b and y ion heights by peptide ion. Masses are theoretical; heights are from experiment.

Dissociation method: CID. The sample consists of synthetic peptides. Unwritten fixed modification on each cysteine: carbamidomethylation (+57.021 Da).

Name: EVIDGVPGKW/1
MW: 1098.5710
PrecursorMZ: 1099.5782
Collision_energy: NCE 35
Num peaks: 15
333.192 2 y2
342.202 1 b3
390.214 2 y3
457.229 1 b4
487.266 100 y4
514.251 1 b5
586.335 3 y5
613.319 8 b6
643.356 19 y6
710.372 1 b7
758.383 5 y7
767.393 2 b8
871.467 6 y8
895.488 5 b9
970.536 3 y9

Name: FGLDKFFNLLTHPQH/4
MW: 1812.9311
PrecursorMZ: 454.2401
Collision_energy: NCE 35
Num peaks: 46
156.077 1 y1
191.098 1 y3^2
205.097 4 b2
207.103 1 y5^3
259.627 1 y4^2
281.155 1 b5^2
282.492 1 y7^3
284.135 1 y2
310.151 1 y5^2
318.181 1 b3
320.507 1 y8^3
354.689 1 b6^2
366.693 3 y6^2
369.530 1 y9^3
381.188 4 y3
423.235 3 y7^2
428.224 1 b7^2
433.208 1 b4
461.251 2 y11^3
478.591 2 b12^3
480.257 3 y8^2
485.245 1 b8^2
510.942 1 b13^3
518.247 1 y4
541.787 1 b9^2
553.628 1 b14^3
553.791 5 y9^2
556.295 100 y14^3
561.303 1 b5
598.329 1 b10^2
619.295 4 y5
627.325 4 y10^2
648.853 1 b11^2
691.372 1 y11^2
708.372 1 b6
717.382 1 b12^2
732.379 1 y6
748.886 1 y12^2
805.428 1 y13^2
845.463 1 y7
855.440 1 b7
959.506 1 y8
969.483 1 b8
1082.567 1 b9
1106.574 1 y9
1296.699 1 b11

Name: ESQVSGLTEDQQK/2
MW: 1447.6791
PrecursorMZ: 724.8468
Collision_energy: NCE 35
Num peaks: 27
217.082 1 b2
275.171 4 y2
345.140 10 b3
403.230 6 y3
431.219 2 y7^2
444.209 11 b4
459.730 3 y8^2
503.246 3 y9^2
518.257 22 y4
531.241 12 b5
588.262 3 b6
616.810 13 y11^2
647.299 30 y5
660.326 15 y12^2
701.346 27 b7
748.347 79 y6
802.394 6 b8
861.431 11 y7
918.453 59 y8
931.437 9 b9
1005.485 100 y9
1046.464 8 b10
1104.553 21 y10
1174.522 5 b11
1232.612 1 y11
1302.581 8 b12
1319.644 1 y12